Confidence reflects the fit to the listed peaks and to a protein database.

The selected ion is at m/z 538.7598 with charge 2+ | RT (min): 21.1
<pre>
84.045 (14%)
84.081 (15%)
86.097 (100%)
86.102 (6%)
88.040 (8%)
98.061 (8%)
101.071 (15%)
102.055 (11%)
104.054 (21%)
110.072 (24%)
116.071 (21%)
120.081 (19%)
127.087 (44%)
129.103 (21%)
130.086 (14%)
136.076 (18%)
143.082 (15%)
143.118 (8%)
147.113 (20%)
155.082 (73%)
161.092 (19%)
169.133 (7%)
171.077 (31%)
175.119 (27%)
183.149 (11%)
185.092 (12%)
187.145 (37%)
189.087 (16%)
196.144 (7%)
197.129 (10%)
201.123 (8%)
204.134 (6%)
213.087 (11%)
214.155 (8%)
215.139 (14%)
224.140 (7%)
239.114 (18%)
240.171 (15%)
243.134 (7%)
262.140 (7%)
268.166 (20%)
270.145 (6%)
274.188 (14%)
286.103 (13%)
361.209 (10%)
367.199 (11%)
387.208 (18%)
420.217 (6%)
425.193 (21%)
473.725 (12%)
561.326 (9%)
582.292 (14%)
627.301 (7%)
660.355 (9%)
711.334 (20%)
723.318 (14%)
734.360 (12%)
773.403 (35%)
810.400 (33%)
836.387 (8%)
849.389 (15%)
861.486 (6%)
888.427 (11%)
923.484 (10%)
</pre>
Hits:
  STDPDSLVDK [very high, 99%]
PTMs: none
Explained intensity: 33%
Backbone bonds with an ion: 6 of 9
Observed mass: 1075.505 Da
Peptide ends: one end was not made by the enzyme
Explained peaks: immonium L/I 86.10 | y7 773.40 | b2-H2O 171.08 | y1-H2O 129.10 | y1 147.11 | a2 161.09 | y7++ 387.21 | b2 189.09 | immonium K-NH3 84.08 | y1-NH3 130.09 | b3-H2O 286.10 | y8 888.43 | y3 361.21 | y5 561.33 | immonium D 88.04 | y2 262.14 | int(PDSLVD) 627.30

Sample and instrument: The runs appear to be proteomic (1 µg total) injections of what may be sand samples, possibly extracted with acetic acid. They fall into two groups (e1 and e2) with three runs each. The peptides come from proteins digested with trypsin. Fragment ions were generated by HCD.